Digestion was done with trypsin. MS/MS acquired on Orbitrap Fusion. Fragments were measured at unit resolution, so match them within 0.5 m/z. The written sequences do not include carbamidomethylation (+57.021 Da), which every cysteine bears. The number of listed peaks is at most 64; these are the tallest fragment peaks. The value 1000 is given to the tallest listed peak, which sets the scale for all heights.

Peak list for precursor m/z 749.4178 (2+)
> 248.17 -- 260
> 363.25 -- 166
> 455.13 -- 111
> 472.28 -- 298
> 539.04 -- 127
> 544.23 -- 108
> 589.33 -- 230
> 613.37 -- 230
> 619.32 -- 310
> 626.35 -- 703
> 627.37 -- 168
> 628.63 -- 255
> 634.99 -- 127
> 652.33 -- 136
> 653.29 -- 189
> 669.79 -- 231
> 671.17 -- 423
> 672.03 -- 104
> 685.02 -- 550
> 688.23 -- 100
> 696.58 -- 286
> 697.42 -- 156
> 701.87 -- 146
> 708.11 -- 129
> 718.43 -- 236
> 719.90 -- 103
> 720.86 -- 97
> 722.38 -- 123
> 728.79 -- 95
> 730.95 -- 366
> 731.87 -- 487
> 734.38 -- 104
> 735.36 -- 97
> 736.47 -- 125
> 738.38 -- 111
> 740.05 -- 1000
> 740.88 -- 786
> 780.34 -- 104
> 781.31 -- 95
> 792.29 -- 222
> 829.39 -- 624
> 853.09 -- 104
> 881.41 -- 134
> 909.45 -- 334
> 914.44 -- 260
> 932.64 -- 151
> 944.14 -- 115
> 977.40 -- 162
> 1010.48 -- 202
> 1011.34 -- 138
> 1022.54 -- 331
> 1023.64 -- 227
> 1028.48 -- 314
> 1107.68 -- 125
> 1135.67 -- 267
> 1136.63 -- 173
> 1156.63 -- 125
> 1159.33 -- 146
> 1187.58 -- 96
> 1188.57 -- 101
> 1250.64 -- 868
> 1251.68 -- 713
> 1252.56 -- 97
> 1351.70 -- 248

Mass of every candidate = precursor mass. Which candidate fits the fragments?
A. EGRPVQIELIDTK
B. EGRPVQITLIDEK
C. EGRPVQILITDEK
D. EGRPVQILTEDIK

A; EGRPVQIELIDTK. Ion types: b and y; matched: 13 for A, 7 for B, 6 for C and 5 for D.

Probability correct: 0.98
Peaks accounted for: 248.17 = y2, 363.25 = y3, 589.33 = y5, 718.43 = y6, 685.02 = y12++, 780.34 = b7, 909.45 = b8, 1022.54 = b9, 1135.67 = b10, 1250.64 = b11, 1351.70 = b12, 1107.68 = a10, 740.05 = prec-H2O++, 1023.64 = b9 M+1, 1136.63 = b10 M+1, 1251.68 = b11 M+1